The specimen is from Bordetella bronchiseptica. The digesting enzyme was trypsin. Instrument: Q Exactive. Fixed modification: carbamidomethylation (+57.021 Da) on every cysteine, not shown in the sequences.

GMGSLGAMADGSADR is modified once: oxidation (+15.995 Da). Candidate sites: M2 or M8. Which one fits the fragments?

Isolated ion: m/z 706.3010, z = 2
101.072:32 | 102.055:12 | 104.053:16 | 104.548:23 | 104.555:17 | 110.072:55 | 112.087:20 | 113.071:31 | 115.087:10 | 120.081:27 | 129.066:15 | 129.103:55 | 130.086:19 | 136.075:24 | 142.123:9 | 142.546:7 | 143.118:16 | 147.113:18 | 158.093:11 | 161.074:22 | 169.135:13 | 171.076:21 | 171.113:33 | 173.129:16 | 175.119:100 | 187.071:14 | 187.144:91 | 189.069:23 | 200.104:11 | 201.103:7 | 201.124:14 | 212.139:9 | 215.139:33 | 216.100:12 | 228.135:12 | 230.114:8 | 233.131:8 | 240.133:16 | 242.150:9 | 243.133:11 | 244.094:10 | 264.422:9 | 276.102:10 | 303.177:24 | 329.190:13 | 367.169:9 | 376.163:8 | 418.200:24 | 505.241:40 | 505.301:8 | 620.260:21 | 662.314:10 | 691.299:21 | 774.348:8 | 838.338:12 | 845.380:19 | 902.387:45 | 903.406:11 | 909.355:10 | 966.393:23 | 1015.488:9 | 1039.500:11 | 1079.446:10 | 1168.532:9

GMGSLGAM[Oxidation]ADGSADR, modified at M8. Placement on M8 fits b2 at 189.069, y8 at 838.338 and y10 at 966.393; placement on M2 does not.

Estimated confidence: high, 98%
Annotated peaks:
104.053 → immonium M
112.087 → immonium R-NH3
158.093 → y1-NH3
161.074 → a2
175.119 → y1
189.069 → b2
216.100 → int(GSA)
242.150 → int(LGA)
244.094 → int(ADG)
276.102 → int(MGS)
505.241 → y5
620.260 → y6
691.299 → y7
838.338 → y8
909.355 → y9
966.393 → y10